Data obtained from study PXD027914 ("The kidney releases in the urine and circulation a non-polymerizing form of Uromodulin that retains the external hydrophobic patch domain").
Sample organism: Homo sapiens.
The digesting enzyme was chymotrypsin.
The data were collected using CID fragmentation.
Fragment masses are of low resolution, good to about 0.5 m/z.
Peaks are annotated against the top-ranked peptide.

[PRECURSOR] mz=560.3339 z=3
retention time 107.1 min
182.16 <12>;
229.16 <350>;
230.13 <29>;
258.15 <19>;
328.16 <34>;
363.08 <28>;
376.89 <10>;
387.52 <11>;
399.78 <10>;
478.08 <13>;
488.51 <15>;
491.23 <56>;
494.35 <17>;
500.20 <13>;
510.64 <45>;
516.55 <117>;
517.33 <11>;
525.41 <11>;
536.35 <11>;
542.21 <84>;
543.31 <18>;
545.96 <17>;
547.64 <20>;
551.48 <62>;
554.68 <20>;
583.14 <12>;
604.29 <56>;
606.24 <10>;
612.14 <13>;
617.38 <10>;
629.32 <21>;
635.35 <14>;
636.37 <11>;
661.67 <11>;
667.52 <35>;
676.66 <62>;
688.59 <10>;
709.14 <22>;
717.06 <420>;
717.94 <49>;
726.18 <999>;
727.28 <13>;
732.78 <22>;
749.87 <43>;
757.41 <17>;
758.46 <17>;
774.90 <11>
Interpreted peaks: 229.16 y2 +PL, 328.16 y3 +V, 676.66 b11^2+, 726.18 b12^2+ +V, 516.55 b13^3+ +P, 709.14 y12-H2O^2+, 667.52 b11-H2O^2+, 717.06 b12-H2O^2+
Best hit: EDIVERNIRIIVPL (very high)
Modified residues: none
Calculated mass: 1677.9778 Da
Error: +1.3 ppm
Explained intensity: 70%
Protein match: Immunoglobulin J chain (JCHAIN, P01591)
Species: Homo sapiens
Residues the ladder does not order: E1-I11